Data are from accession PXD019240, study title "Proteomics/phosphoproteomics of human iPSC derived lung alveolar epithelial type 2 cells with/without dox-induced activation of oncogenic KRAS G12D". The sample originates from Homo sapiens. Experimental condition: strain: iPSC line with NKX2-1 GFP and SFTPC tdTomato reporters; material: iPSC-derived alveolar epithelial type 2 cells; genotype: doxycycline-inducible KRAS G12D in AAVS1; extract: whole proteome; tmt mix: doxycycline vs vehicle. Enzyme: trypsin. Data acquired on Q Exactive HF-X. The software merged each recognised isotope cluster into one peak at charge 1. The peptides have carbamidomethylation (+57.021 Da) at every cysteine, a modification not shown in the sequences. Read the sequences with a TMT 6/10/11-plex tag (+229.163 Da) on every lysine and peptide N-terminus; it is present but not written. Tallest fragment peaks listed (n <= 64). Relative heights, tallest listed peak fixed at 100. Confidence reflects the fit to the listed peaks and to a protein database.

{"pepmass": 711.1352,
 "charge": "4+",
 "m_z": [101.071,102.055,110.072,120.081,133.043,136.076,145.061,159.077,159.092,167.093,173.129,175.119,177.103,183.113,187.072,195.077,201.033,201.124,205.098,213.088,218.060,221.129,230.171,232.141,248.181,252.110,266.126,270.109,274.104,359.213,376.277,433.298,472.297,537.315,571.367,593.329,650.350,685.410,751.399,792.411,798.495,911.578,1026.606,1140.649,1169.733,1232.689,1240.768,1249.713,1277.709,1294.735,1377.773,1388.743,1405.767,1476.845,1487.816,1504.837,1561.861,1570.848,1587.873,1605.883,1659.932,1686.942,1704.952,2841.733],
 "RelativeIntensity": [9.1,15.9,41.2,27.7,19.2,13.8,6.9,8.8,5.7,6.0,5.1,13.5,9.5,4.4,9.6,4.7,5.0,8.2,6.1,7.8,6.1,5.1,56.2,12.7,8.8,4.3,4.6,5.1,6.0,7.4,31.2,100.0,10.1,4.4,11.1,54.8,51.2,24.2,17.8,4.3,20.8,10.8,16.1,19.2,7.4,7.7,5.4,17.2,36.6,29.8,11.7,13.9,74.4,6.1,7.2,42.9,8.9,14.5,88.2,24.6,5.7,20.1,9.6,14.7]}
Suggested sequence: ELVNLIDNHQVTVISGETGCGK - very strong, 99%
Mods: only the fixed ones | Elemental formula: C116[13C]8H207N31[15N]2O40S | Precursor mass error: +0.3 ppm | Bonds covered: 18 of 21 | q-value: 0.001 | Protein: ATP-dependent DNA/RNA helicase DHX36 (DHX36, Q9H2U1) | Protein positions: 215-236 | Organism: Homo sapiens | Measured neutral mass: 2840.512 Da
Explained peaks: 101.071 -> imm(Q) | 102.055 -> imm(E) | 110.072 -> imm(H) | 133.043 -> imm(C(cam)) | 145.061 -> int. SG | 159.077 -> int. TG | 173.129 -> int. VT-CO | 183.113 -> int. VT-H2O | 187.072 -> int. GE | 201.124 -> int. VT | 218.060 -> int. GC | 230.171 -> tag ion | 252.110 -> int. NH | 266.126 -> int. HQ | 274.104 -> int. SGE | 359.213 -> b1 | 376.277 -> y1 | 433.298 -> y2 | 472.297 -> b2 | 571.367 -> b3 | 593.329 -> y3 | 650.350 -> y4 | 685.410 -> b4 | 751.399 -> y5 | 798.495 -> b5 | 911.578 -> b6 | 1026.606 -> b7 | 1140.649 -> b8 | 1249.713 -> a9 | 1277.709 -> b9 | 1377.773 -> a10 | 1388.743 -> b10-NH3 | 1405.767 -> b10 | 1476.845 -> a11 | 1487.816 -> b11-NH3 | 1504.837 -> b11 | 1587.873 -> b12-H2O | 1605.883 -> b12 | 1686.942 -> b13-H2O | 1704.952 -> b13